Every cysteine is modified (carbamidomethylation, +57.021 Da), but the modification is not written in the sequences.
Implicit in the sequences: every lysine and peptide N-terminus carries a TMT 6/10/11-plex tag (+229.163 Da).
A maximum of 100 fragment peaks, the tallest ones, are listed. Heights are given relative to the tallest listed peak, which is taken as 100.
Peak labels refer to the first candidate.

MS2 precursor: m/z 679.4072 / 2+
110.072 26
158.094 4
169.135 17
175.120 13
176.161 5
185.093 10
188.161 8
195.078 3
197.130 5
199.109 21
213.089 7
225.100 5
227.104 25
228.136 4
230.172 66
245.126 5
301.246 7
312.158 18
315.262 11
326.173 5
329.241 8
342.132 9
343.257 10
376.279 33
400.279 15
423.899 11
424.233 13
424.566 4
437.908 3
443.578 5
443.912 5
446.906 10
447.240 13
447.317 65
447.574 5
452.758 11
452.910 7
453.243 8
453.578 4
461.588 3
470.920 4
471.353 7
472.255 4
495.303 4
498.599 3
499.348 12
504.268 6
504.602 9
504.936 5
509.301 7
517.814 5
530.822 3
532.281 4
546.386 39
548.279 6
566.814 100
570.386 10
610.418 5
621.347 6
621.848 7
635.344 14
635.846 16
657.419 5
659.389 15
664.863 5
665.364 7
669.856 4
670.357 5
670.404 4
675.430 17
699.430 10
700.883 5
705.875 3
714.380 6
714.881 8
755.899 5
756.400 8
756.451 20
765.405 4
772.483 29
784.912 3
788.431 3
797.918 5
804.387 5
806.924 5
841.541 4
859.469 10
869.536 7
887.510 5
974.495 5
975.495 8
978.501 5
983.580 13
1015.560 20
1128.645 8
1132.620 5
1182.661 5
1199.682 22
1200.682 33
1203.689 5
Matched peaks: y1 +R = 175.120; y6 = 659.389; y7 +E = 788.431; y8 +A = 859.469; y10 +GV = 1015.560; b1 +L = 343.257; b2 +G = 400.279; b3 +V = 499.348; b4 +A = 570.386; b5 +E = 699.430; b6 +G = 756.451; b7 +L = 869.536; b8 +N = 983.580; y1-NH3 = 158.094; y2-NH3 = 245.126; y4-NH3 = 472.255; a1 = 315.262; a3 = 471.353; a7 = 841.541; parent-H2O++ = 670.404; cleaved tag = 230.172
Interpretation: LGVAEGLNLSR, probability 0.99
Modifications: only the fixed ones; Molecular formula: C56[13C]4H105N16[15N]O18; Calculated mass: 1356.7928 Da; Precursor mass error: +5.2 ppm; Bonds covered: 9 of 10; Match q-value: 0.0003; Source protein: Phosphoribosylaminoimidazole-succinocarboxamide synthase (purC, B8FP01); Protein's organism: Desulfitobacterium hafniense; Order not shown by the fragments: L9-S10

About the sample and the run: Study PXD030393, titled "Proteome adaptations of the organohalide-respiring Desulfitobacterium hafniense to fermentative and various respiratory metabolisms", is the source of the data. The sample was taken from Desulfitobacterium hafniense DCB-2. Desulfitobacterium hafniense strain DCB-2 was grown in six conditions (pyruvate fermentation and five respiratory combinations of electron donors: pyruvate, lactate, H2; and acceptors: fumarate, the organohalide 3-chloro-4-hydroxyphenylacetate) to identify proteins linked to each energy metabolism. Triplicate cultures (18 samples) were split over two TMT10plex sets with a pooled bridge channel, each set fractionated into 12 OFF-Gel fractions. Sample details: strain: DCB-2; material: cells; extract: OFF-Gel peptide fraction; fraction: 05. Proteolytic enzyme: trypsin. The instrument in this experiment was Orbitrap Fusion Lumos; ions were fragmented by HCD.